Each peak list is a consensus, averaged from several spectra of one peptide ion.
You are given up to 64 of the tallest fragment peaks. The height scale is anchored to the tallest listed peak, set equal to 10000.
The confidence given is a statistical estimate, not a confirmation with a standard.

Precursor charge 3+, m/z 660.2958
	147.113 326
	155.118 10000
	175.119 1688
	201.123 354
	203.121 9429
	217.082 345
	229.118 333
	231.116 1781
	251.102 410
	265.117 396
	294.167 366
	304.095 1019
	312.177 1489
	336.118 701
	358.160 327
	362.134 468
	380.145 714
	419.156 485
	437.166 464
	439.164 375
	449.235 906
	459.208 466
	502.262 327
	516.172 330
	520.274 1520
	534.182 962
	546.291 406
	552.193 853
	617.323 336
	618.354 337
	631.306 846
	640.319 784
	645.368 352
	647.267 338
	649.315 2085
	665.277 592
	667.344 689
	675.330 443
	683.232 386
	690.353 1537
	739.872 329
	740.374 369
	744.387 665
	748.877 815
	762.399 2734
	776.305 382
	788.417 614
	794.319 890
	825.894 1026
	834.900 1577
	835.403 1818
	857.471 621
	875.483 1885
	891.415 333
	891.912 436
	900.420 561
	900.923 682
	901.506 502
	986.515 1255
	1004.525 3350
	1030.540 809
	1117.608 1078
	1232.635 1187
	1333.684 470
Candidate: VMGDYT[+79.9663]DIEIIEAHHR
Certainty: high, 85%
Close rivals: VMGDY[+79.9663]TDIEIIEAHHR, very low, 15%
The site of the modification is ambiguous.
Chemical formula: C82H128N23O30PS; Calculated monoisotopic mass: 1977.8656 Da; Intensity explained: 55%; Protein: 4-hydroxy-tetrahydrodipicolinate reductase (dapB, P04036); Position in protein: 146-161
Peak assignments for the leading candidate:
175.12: y1
201.12: int. DI-CO
203.12: a2
229.12: int. DI
231.12: b2
294.17: y2-H2O
304.10: int. MGD
312.18: y2
336.12: int. GDY
358.16: int. DIE
449.24: y3
502.26: y4-H2O
520.27: y4
631.31: y5-H2O
649.32: y5
739.87: y12-H3PO4++
740.37: y12-H3PO4++ 13C
744.39: y6-H2O
762.40: y6
825.89: y14-H3PO4++
857.47: y7-H2O
875.48: y7
891.42: y15-H3PO4++
891.91: y15-H3PO4++ 13C
986.52: y8-H2O
1004.53: y8
1117.61: y9
1232.64: y10

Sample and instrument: The sample comes from Escherichia coli. Fragmented by HCD.